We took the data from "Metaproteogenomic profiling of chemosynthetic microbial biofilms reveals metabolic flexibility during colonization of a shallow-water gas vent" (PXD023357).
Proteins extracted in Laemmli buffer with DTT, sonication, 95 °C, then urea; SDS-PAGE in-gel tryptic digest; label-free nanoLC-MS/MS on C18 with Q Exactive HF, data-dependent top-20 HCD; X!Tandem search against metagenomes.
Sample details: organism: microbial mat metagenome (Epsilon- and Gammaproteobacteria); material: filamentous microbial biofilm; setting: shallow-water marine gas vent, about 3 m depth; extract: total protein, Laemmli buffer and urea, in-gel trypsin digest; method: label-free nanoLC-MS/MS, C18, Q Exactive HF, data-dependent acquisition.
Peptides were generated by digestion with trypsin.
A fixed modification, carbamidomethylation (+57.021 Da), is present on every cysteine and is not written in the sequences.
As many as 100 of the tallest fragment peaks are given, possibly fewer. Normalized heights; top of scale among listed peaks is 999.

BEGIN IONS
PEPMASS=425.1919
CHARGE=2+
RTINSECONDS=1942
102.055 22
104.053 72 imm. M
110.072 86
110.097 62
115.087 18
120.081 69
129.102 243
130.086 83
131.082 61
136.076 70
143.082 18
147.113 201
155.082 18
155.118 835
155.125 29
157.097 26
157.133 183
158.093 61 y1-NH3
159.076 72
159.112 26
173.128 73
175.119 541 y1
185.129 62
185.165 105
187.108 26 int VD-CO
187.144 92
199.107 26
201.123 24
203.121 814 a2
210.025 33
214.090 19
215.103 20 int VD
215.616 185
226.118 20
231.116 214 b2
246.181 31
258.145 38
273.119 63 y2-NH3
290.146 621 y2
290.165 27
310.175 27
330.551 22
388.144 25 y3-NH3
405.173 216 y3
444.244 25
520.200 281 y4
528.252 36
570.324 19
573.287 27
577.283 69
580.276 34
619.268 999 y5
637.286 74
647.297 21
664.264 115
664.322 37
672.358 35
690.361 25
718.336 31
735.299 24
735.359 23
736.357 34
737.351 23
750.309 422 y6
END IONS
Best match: VMVDDN[+0.9840]R
Assignment confidence: near certain
Modified residues: deamidation on N6; Calculated monoisotopic mass: 848.3698 Da; Precursor error: -0.7 ppm; Residues the ladder does not order: none